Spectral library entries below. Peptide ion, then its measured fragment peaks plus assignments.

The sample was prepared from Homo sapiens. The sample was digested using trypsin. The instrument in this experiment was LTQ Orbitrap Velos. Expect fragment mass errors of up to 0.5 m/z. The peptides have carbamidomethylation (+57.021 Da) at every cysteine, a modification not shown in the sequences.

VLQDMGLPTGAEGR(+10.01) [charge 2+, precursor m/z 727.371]
242.10	2	y(2)+
341.17	2	b(3)+
346.09	2	?
371.25	2	y(3)+
417.13	2	?
442.22	1	y(4)+
456.22	3	b(4)+
459.20	2	?
499.28	4	y(5)+
511.29	4	?
514.26	1	?
516.25	5	?
528.23	3	?
545.21	2	?
587.27	9	b(5)+
606.48	10	?
612.34	6	y(12)-H2O++
621.17	16	y(12)++
629.33	6	?
644.27	7	b(6)+
645.70	9	?
694.71	15	?
695.44	11	?
696.35	10	?
697.34	100	y(7)+
709.39	5	?
718.09	11	parent-H2O++
740.35	5	b(7)-NH3+
757.36	31	b(7)+
784.73	2	?
785.48	3	?
810.39	10	y(8)+
820.60	12	?
821.46	3	?
866.43	4	?
867.42	35	y(9)+
868.43	2	y(9)+ isotope
877.14	7	?
878.00	2	?
912.66	10	?
913.49	3	?
955.31	3	b(9)+
967.77	1	?
968.72	2	?
976.68	11	?
977.53	3	?
997.46	2	?
998.44	9	y(10)+
1083.47	4	b(11)+
1112.49	1	?
1113.44	11	y(11)+
1211.60	3	?
1212.54	6	b(12)+
1241.52	2	y(12)+
Match confidence: almost certain

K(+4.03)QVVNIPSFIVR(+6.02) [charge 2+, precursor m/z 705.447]
228.12	2	?
243.13	3	b(2)-H2O+
244.09	3	?
261.17	2	b(2)+
280.12	1	y(2)+
309.13	1	?
325.18	1	?
327.20	3	?
342.15	4	b(3)-H2O+
343.14	3	?
360.17	5	b(3)+
393.21	2	y(3)+
396.16	1	?
424.14	4	?
426.23	1	?
441.24	3	b(4)-H2O+
442.24	3	?
459.26	9	b(4)+
460.35	1	b(4)+ isotope
464.22	2	?
520.16	2	?
521.16	3	?
537.28	9	?
538.26	3	?
539.24	4	?
556.33	7	b(5)-NH3+
573.34	3	b(5)+
576.21	3	?
592.30	3	?
619.54	4	?
630.33	28	y(11)-H2O++
639.34	11	y(11)++
669.32	13	b(6)-NH3+
686.39	27	b(6)+
687.35	47	?
688.23	19	?
696.07	33	parent-H2O++
696.86	20	?
724.35	100	y(6)+
725.34	12	y(6)+ isotope
746.65	3	?
747.55	2	?
751.04	4	?
794.38	2	?
823.35	2	?
826.38	3	?
828.35	2	?
836.14	2	?
837.42	19	y(7)+
838.47	3	y(7)+ isotope
856.07	3	?
896.44	2	?
931.57	2	?
933.60	2	?
934.48	2	y(8)-NH3+
942.62	2	?
950.40	4	?
951.44	46	y(8)+
952.47	7	y(8)+ isotope
966.37	2	?
1017.47	1	b(9)+
1045.47	1	?
1049.64	2	?
1050.49	42	y(9)+
1051.49	9	y(9)+ isotope
1130.49	2	b(10)+
1144.66	1	?
1148.53	1	?
1149.54	42	y(10)+
1150.53	8	y(10)+ isotope
1229.54	4	b(11)+
1230.54	1	b(11)+ isotope
1260.54	3	?
1277.58	14	y(11)+
1278.62	3	y(11)+ isotope
Match confidence: almost certain